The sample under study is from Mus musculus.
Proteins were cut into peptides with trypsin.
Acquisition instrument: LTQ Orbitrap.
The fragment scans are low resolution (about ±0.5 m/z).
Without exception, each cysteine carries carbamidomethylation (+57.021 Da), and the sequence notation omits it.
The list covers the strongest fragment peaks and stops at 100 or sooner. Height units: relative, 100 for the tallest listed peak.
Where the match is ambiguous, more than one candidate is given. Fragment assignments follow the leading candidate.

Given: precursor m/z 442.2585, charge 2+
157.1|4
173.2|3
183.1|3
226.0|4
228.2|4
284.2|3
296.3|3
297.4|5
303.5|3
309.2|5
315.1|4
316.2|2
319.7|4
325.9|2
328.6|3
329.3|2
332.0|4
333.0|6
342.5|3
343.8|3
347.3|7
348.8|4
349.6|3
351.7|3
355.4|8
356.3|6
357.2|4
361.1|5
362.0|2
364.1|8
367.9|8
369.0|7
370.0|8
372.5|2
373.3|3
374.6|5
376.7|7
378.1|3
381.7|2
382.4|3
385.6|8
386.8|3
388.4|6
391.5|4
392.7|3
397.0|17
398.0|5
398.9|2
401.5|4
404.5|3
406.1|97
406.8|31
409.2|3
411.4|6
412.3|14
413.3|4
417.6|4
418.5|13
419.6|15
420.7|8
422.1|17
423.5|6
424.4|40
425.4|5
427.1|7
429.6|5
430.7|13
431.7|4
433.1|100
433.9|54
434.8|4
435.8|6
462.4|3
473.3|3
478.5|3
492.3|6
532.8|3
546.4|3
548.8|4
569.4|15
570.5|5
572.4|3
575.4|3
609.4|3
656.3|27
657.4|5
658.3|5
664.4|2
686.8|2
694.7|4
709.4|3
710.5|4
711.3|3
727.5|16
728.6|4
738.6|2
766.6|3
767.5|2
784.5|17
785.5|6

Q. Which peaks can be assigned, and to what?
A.
ion	m/z
prec-18^2+	433.1
y5	656.3
y3	422.1
y7	784.5
y6	727.5
y4	569.4
y6-18^2+	355.4
y7 isotope	785.5
y4 isotope	570.5
y5 isotope	657.4
y2	309.2
b2	157.1
b4	315.1
b3	228.2
y6 isotope	728.6
y6-17	710.5
b6	575.4

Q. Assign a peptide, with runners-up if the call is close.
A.
1. VGASFLQR(+6.02) - almost certain

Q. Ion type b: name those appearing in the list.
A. b2, b3, b4 and b6.

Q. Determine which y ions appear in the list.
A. y2, y3, y4, y5, y6 and y7.